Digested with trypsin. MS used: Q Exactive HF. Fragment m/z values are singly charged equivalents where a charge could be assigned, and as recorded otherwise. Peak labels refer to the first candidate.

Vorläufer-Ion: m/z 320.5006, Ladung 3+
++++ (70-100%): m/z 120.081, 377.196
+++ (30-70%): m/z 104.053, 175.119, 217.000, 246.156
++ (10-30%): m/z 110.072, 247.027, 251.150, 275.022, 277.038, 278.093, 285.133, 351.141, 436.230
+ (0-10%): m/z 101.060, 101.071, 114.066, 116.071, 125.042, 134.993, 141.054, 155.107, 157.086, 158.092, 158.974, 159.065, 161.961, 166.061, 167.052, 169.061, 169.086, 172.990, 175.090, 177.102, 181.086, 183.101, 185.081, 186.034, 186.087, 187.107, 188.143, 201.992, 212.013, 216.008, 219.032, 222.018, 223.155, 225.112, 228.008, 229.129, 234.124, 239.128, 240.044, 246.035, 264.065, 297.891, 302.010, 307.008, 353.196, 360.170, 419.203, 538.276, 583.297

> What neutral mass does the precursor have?
With 1.00728 as the proton mass, (m/z − 1.00728) × 3 = 958.480 Da.

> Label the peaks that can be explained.
175.119 → y1 +R
246.156 → y2 +A
377.196 → y3 +M
251.150 → b2 +IH
436.230 → b4 +QG
583.297 → b5 +F
158.092 → y1-NH3
229.129 → y2-NH3
360.170 → y3-NH3
419.203 → b4-NH3
223.155 → a2
186.087 → QG internal
101.071 → immonium Q
104.053 → immonium M
110.072 → immonium H
120.081 → immonium F

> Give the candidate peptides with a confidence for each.
IHQGFMAR
Probability: 0.99

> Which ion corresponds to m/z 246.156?
m/z 246.156 is y2: the last 2 residues (AR), charge 1+.

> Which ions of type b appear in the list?
b2, b4 and b5.

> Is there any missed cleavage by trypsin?
The peptide contains none.

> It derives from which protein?
Slr1102 protein (slr1102, P72746), residues 779 to 786.